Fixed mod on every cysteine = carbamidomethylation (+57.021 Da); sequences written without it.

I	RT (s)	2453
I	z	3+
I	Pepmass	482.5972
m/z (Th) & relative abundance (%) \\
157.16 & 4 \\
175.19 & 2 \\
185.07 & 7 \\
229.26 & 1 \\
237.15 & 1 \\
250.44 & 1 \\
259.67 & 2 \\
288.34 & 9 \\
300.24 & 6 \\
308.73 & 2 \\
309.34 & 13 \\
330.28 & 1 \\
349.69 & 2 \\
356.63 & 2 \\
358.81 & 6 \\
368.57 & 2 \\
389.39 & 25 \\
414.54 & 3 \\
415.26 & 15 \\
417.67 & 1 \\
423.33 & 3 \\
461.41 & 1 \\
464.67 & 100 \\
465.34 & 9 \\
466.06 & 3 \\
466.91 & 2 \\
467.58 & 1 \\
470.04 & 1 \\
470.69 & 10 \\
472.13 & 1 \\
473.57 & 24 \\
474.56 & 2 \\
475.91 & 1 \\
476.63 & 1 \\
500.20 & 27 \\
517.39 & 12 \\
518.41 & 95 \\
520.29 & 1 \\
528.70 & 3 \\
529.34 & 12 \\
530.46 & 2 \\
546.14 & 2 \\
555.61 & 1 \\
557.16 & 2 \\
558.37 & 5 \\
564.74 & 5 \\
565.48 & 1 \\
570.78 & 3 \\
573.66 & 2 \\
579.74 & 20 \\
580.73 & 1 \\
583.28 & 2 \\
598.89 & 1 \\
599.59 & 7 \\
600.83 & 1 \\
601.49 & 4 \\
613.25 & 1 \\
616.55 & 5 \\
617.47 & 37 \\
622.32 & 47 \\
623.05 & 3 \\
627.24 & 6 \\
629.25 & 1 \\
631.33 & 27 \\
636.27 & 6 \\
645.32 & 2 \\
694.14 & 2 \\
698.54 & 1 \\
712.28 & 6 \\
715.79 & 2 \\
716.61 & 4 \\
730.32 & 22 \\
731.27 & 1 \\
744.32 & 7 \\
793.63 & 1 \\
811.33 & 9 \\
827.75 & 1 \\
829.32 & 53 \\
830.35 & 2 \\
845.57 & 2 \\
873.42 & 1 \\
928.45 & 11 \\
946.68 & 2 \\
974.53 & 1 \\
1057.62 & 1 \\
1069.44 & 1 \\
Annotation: 175.19 [y(1) +R], 288.34 [y(2) +I], 389.39 [y(3) +T], 518.41 [y(4) +Q[+0.9840]], 259.67 [y(4)^2], 617.47 [y(5) +V], 309.34 [y(5)^2], 716.61 [y(6) +V], 358.81 [y(6)^2], 423.33 [y(7)^2 +E], 473.57 [y(8)^2 +T], 631.33 [y(11)^2 +DSI], 185.07 [b(2) +AL], 300.24 [b(3) +D], 500.20 [b(5) +SI], 601.49 [b(6) +T], 730.32 [b(7) +E], 829.32 [b(8) +V], 415.26 [b(8)^2], 928.45 [b(9) +V], 464.67 [b(9)^2], 529.34 [b(10)^2 +Q[+0.9840]], 579.74 [b(11)^2 +T], 636.27 [b(12)^2 +I], 622.32 [y(11)-H2O^2], 583.28 [b(6)-H2O], 712.28 [b(7)-H2O], 811.33 [b(8)-H2O], 570.78 [b(11)-H2O^2], 731.27 [b(7) M+1], 830.35 [b(8) M+1]
Proposed peptides: {"ALDSITEVVQ[+0.9840]TIR": "high"}
Precursor mass error: -5.2 ppm; Matched intensity: 81%; Measured neutral mass: 1444.770 Da; Order taken from the database: A1-L2, S4-I5

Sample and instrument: The sample under study is from Arabidopsis thaliana. Conditions of this sample: material: recombinant phototropin2 protein; genotype: wild type Phot2. enzyme=trypsin. How were the spectra acquired? On LTQ Orbitrap, using CID. Low-resolution MS/MS; allow 0.5 m/z on fragment masses.